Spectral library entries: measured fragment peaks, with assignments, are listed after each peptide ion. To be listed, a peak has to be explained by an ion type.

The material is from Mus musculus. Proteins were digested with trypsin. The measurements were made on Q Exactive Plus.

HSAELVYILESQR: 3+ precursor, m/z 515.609
[800.39, 11] <b7>
[637.33, 44] <b6>
[632.34, 62] <y5>
[538.26, 33] <b5>
[519.25, 37] <y4>
[390.21, 17] <y3>
[175.12, 44] <y1>
[158.09, 13] <y1-NH3>
[136.08, 100] <Y immonium>
[110.07, 46] <H immonium>
Confidence: secure